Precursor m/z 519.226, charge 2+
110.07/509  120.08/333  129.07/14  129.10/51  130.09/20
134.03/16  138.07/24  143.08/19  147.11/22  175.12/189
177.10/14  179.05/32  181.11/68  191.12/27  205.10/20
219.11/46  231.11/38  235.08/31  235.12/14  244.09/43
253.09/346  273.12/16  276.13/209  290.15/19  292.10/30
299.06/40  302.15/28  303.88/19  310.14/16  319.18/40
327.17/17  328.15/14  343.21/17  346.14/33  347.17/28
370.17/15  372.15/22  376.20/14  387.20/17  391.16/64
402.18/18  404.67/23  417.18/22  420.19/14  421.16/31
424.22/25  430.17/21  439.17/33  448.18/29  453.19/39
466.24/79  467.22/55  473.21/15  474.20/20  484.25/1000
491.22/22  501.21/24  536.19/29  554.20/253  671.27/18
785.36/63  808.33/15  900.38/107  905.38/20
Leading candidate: HDWDPPDR
How sure: 99%
Mods: none | Formula: C45H60N14O15 | Theoretical neutral mass: 1036.4363 Da | Intensity explained: 62% | Protein's organism: Homo sapiens | Neutral mass: 1036.437 Da
Peak annotations: immonium H = 110.07, y1 = 175.12, b2-H2O = 235.08, b2 = 253.09, y2-NH3 = 273.12, y2 = 290.15, int DPP = 310.14, y3-NH3 = 370.17, y3 = 387.20, b3-H2O = 421.16, b3 = 439.17, y4-H2O = 466.24, y4-NH3 = 467.22, y4 = 484.25, b4-H2O = 536.19, b4 = 554.20, y6 = 785.36, y7 = 900.38

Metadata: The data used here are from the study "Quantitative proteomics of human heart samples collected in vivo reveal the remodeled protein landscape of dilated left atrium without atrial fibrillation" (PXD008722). Sample organism: Homo sapiens. Conditions of this sample: material: right atrium biopsy; clinical group: mitral valve regurgitation; fraction: 7. The sample was digested using trypsin. MS2 spectra: HCD, acquired on Q Exactive.